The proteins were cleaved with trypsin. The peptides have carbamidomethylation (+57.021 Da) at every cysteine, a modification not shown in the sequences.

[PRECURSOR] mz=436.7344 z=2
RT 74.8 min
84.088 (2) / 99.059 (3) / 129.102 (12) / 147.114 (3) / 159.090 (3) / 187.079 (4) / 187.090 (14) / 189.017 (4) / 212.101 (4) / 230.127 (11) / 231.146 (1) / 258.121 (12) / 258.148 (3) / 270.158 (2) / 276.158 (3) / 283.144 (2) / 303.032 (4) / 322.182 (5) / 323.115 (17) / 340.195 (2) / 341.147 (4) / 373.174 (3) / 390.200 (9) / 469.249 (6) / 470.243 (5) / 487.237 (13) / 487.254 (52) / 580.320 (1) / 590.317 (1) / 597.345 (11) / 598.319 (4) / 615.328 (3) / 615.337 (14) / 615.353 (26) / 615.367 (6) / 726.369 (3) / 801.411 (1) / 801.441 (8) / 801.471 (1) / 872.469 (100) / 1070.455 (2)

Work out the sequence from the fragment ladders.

Precursor m/z = 436.7344, charge = 2+, neutral mass = 871.454 Da.

y ladder (C-terminus first), start = water + proton (19.018):
y1 147.114: +128.096 = K
y2 276.158: +129.044 = E
y3 390.200: +114.042 = N
y4 487.254: +97.054 = P
y5 615.353: +128.099 = K
MH+ minus the last y ion: 257.11 = a gap, perhaps A + W, or E + Q

The b series goes from the N-terminus, and its starting value is a proton (1.007):
b2 258.121: +257.114 = a gap, perhaps A + W, or E + Q
b ion 726.369: +468.248 = residues left unassigned
MH+ minus water minus the last b ion: 128.08 = K

Reading, N- to C-terminus: (257.114 Da)KPNEK (unresolved stretches are given as masses).

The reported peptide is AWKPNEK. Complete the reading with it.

257.114 Da is AW, whose residues add up to 257.116.
The whole peptide comes to 871.455 Da, against 871.454 measured.

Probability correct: 0.99
Assignments: 872.469 prec; 487.254 y4; 615.353 y5; 258.121 b2; 129.102 y1-H2O; 597.345 y5-H2O; 230.127 a2; 390.200 y3; 469.249 y4-H2O; 341.147 internal PNE; 598.319 y5-NH3; 726.369 b6; 373.174 y3-NH3; 147.114 y1; 258.148 y2-H2O; 276.158 y2; 159.090 imm(W); 801.411 y6